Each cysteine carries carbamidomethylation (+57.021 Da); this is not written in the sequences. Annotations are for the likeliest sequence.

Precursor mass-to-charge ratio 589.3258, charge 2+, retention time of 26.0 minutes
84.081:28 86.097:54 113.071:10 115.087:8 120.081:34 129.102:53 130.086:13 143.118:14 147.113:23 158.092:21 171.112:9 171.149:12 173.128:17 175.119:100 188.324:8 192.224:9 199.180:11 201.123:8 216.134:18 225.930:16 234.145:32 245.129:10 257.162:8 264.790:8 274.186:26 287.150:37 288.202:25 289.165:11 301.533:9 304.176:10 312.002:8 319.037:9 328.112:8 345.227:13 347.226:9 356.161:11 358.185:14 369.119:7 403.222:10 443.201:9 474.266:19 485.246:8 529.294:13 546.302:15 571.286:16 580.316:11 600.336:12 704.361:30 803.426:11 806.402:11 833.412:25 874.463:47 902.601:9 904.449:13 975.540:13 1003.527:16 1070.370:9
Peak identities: {"120.081": "imm(F)", "143.118": "internal AV-28", "158.092": "y1-17", "171.112": "internal AV", "173.128": "internal VT-28", "175.119": "y1", "201.123": "internal VT", "257.162": "y2-17", "274.186": "y2", "287.150": "b2-17", "304.176": "b2", "345.227": "y3", "358.185": "b3-17", "474.266": "y4", "580.316": "prec-18^2+", "704.361": "b6", "803.426": "y7", "833.412": "b7", "874.463": "y8", "904.449": "b8", "1003.527": "b9"}
Leading candidate: FRAVTEEAVR, probability 0.90
Mass error: +10.1 ppm
From protein: DUF6421 family protein (OGH68_04270, A0ABY6I411)
Protein positions: 213-222
Neutral mass: 1176.637 Da
Residues the ladder does not order: F1-R2, V4-E6

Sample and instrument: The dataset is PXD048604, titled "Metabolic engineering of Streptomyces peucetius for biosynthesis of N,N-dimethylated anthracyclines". Biological source: Streptomyces peucetius subsp. caesius. Digestion of the proteins employed trypsin. Spectra from Q Exactive HF, fragmentation method HCD.